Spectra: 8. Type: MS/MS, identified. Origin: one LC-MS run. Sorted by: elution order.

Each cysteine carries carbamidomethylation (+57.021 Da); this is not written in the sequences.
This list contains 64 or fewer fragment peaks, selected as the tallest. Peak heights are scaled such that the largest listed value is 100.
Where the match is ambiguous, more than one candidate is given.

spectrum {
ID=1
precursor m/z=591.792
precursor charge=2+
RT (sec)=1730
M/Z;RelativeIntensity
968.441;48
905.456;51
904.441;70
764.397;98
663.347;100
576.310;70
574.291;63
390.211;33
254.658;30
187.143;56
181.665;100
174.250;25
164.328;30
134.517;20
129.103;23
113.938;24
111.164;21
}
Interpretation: LTGM[+15.9949]TSSVASGR
Confidence: 90%
Modified residues: oxidation on M4
Matched intensity: 47%
Bonds covered: 5 of 11
Protein: Mycoketide-CoA synthase (pks12, I6XD69)
Residues: 174-185
Residues the ladder does not order: L1-T2, G3-M4, S7-V8, A9-R12
What each peak is: a2 = 187.14, y4 = 390.21, y6 = 576.31, y7 = 663.35, y8 = 764.40, y10 = 968.44

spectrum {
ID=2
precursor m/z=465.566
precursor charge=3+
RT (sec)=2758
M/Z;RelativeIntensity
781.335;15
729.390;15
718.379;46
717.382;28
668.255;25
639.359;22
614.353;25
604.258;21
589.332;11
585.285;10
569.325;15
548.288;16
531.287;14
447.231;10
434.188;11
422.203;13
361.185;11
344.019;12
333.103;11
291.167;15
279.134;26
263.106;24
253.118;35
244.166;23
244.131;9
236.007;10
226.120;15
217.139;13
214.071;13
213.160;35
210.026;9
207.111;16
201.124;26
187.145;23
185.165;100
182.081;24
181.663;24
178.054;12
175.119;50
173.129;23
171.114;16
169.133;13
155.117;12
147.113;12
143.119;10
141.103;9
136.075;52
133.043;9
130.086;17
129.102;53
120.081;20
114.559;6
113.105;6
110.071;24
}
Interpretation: KDSIAVISM[+15.9949]DDGK
Confidence: 90%
Modified residues: oxidation on M9
Matched intensity: 18%
Bonds covered: 5 of 12
Protein: Probable enoyl-CoA hydratase EchA3 (Enoyl hydrase) (Unsaturated acyl-CoA hydratase) (Crotonase) (echA3, I6Y8B5)
Residues: 10-22
Residues the ladder does not order: K1-D2, S3-V6, S8-M9, D10-G12
What each peak is: y1-H2O = 129.10, y1-NH3 = 130.09, y1 = 147.11, b2-H2O = 226.12, b2 = 244.13, y4 = 434.19, y6-CH4SO = 604.26, b6 = 614.35, y6 = 668.26, y7 = 781.34

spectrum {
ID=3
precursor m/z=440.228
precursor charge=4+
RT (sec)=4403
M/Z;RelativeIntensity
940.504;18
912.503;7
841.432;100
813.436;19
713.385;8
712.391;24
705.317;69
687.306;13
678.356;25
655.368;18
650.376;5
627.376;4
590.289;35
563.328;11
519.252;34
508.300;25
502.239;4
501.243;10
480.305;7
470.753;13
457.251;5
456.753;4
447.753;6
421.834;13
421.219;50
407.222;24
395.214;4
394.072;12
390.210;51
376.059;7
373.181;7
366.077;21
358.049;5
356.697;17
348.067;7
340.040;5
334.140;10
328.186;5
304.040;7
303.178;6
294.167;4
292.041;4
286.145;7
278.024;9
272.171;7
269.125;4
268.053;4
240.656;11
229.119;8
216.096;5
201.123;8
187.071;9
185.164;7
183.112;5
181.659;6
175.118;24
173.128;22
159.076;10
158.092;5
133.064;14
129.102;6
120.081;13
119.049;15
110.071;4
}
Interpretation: RHTIFGEVIDAESQR
Confidence: 99%
Modified residues: none
Matched intensity: 68%
Bonds covered: 13 of 14
Protein: Peptidyl-prolyl cis-trans isomerase A (ppiA, P9WHW3)
Residues: 140-154
Residues the ladder does not order: R1-H2
What each peak is: imm. H = 110.07, imm. F = 120.08, y1-NH3 = 158.09, GE-CO internal = 159.08, y1 = 175.12, GE internal = 187.07, EV-CO internal = 201.12, EV internal = 229.12, b2 = 294.17, y2 = 303.18, b5 2+ = 328.19, FGE internal = 334.14, b6 2+ = 356.70, y3-NH3 = 373.18, y3 = 390.21, b3 = 395.21, b7 2+ = 421.22, b8 2+ = 470.75, a4 = 480.31, y4-H2O = 501.24, b4 = 508.30, y4 = 519.25, y5 = 590.29, a5 = 627.38, b5 = 655.37, y6-H2O = 687.31, y6 = 705.32, b6 = 712.39, a7 = 813.44, b7 = 841.43, a8 = 912.50, b8 = 940.50

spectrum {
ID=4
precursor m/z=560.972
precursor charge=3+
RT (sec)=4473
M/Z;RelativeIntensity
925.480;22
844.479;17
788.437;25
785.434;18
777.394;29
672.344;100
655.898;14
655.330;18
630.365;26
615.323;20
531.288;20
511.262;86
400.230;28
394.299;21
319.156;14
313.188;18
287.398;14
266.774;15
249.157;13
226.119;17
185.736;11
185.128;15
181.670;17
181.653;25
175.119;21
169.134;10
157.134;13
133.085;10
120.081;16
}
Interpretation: LAQALGINDLGNTPQR
Confidence: 90%
Modified residues: none
Matched intensity: 35%
Bonds covered: 7 of 15
Protein: ATPase BagB (bagB, I6Y498)
Residues: 61-76
Residues the ladder does not order: L1-A2, A4-D9, N12-T13, P14-Q15
What each peak is: a2 = 157.13, y1 = 175.12, b2 = 185.13, b3 = 313.19, y3 = 400.23, y5 = 615.32, y6 = 672.34, y7 = 785.43

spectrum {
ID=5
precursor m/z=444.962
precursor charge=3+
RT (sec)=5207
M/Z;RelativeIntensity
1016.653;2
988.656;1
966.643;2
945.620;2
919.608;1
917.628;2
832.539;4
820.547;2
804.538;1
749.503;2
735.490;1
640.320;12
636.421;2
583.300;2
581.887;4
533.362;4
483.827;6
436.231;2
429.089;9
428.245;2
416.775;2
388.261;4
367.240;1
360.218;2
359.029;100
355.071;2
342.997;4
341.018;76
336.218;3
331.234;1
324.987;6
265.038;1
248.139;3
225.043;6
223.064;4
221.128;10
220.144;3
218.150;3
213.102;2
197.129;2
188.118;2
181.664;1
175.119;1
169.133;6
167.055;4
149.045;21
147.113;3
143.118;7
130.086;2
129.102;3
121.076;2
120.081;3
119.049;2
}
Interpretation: GIPVVLRPAVLAK
Confidence: 90%
Modified residues: none
Matched intensity: 13%
Bonds covered: 8 of 12
Protein: UDP-N-acetylmuramate--L-alanine ligase (murC, P9WJL7)
Residues: 98-110
Residues the ladder does not order: G1-I2, V5-R7, A9-V10
What each peak is: y1-H2O = 129.10, y1-NH3 = 130.09, a2 = 143.12, y1 = 147.11, y2 = 218.15, y3 = 331.23, y11 3+ = 388.26, b8 2+ = 416.78, y9 2+ = 483.83, y10 2+ = 533.36, y11 2+ = 581.89, b7 = 735.49, b8 = 832.54, y9 = 966.64

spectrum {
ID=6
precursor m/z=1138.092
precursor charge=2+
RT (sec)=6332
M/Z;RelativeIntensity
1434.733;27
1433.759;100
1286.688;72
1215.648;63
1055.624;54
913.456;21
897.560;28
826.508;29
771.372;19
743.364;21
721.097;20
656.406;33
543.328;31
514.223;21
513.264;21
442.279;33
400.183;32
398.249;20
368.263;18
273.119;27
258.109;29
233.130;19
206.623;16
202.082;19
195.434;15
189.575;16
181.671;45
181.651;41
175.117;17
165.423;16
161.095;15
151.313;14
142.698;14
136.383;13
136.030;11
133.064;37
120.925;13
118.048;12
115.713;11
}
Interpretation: AAAGEITEVFACGTAAVITPVAR
Confidence: 99%
Modified residues: only the fixed ones
Matched intensity: 53%
Bonds covered: 13 of 22
Protein: Branched-chain-amino-acid aminotransferase (ilvE, P9WQ75)
Residues: 301-323
Residues the ladder does not order: A1-E5, T7-E8, G13-T14, A16-V17, P20-A22
What each peak is: y1 = 175.12, AGE internal = 258.11, b5 = 400.18, y4 = 442.28, b6 = 513.26, y5 = 543.33, y6 = 656.41, b8 = 743.36, y8 = 826.51, y9 = 897.56, y11 = 1055.62, y12 = 1215.65, y13 = 1286.69, y14 = 1433.76

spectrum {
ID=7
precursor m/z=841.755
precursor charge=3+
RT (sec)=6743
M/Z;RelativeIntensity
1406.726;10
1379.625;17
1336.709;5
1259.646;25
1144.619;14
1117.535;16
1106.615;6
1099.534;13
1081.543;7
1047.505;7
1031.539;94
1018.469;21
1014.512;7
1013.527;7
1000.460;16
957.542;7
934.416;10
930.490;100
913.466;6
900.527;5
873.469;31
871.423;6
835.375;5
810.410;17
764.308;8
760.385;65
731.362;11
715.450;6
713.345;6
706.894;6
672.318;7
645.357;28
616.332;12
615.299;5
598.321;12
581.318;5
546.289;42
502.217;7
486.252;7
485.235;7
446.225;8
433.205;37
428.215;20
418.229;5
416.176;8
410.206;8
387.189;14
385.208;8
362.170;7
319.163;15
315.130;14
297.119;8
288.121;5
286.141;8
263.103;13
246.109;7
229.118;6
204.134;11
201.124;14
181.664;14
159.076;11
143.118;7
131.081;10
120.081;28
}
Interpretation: SASSLGLDGTEVFDITGIDVLNDGK
Confidence: 99%
Modified residues: none
Matched intensity: 84%
Bonds covered: 18 of 24
Protein: Aconitate hydratase A (acn, O53166)
Residues: 868-892
Residues the ladder does not order: S1-A2, S4-L5, G6-L7, G9-E11, G24-K25
What each peak is: imm. F = 120.08, a2 = 131.08, b2 = 159.08, SL internal = 201.12, y2 = 204.13, LD internal = 229.12, b3 = 246.11, FD internal = 263.10, GLD internal = 286.14, GTE internal = 288.12, b4-H2O = 315.13, y3 = 319.16, VFD internal = 362.17, GIDV internal = 385.21, LDGT internal = 387.19, y4-NH3 = 416.18, a5 = 418.23, b5-H2O = 428.22, y4 = 433.21, b5 = 446.23, b6-H2O = 485.24, y5 = 546.29, b7-H2O = 598.32, b7 = 616.33, y6 = 645.36, b8-H2O = 713.35, b8 = 731.36, y7 = 760.39, b10-H2O = 871.42, y8 = 873.47, y9-NH3 = 913.47, y9 = 930.49, b11-H2O = 1000.46, y10-H2O = 1013.53, y10-NH3 = 1014.51, b11 = 1018.47, y10 = 1031.54, b12-H2O = 1099.53, b12 = 1117.54, y11 = 1144.62, y12 = 1259.65, b14 = 1379.63, y13 = 1406.73

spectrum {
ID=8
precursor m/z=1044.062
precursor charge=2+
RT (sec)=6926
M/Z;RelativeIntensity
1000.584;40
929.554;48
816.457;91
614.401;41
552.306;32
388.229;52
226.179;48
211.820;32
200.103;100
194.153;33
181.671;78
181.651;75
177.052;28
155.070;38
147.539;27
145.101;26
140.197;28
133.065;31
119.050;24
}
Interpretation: AQIAASGLDAM[+15.9949]LISDLINVR
Confidence: 90%
Modified residues: oxidation on M11
Matched intensity: 38%
Bonds covered: 5 of 19
Protein: Probable cytoplasmic peptidase PepQ (pepQ, I6YDN6)
Residues: 12-31
Residues the ladder does not order: A1-Q2, I3-L12, S14-D15, N18-R20
What each peak is: b2 = 200.10, y3 = 388.23, y5 = 614.40, y7 = 816.46, y8 = 929.55

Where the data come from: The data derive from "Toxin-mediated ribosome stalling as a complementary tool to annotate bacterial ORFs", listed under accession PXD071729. Origin (species): Mycobacterium tuberculosis H37Rv. The proteins had been digested by trypsin. The data come from Orbitrap Eclipse.